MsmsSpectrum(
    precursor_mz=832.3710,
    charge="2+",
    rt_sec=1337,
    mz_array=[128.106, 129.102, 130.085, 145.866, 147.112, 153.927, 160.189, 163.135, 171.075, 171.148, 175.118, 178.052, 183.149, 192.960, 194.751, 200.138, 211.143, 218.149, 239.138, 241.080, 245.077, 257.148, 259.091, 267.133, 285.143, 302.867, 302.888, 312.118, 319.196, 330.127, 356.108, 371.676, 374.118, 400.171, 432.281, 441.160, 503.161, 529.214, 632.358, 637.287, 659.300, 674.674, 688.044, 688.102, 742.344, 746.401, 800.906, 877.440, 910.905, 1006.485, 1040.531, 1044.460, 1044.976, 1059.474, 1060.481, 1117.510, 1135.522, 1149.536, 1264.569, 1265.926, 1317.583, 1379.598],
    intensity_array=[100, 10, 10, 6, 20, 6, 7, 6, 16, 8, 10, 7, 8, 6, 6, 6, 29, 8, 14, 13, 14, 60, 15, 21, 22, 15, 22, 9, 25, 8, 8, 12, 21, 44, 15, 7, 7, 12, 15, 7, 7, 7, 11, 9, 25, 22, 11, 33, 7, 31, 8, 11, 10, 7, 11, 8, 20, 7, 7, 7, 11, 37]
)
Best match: [Acetyl]-LEDEEEMNAELTAK
Reliability: 80%
Fragment matches:
mz,ion
147.112,y1
218.149,y2
319.196,y3
432.281,y4
632.358,y6
746.401,y7
877.440,y8
1006.485,y9
1135.522,y10
1264.569,y11
1379.598,y12
285.143,b2
400.171,b3
529.214,b4
129.102,y1-H2O
130.085,y1-NH3
200.138,y2-H2O
1117.510,y10-H2O
267.133,b2-H2O
128.106,a1
257.148,a2
241.080,EE-H2O internal
245.077,ED internal
259.091,EE internal
356.108,EDE-H2O internal
374.118,EDE internal
503.161,EDEE internal

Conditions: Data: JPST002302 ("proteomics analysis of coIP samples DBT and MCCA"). The sample was taken from Mus musculus. Experimental condition: genotype: wild type; treatment: anti-DBT antibody pull-down. The digest was prepared with trypsin. Precursors were fragmented using HCD; instrument: Q Exactive.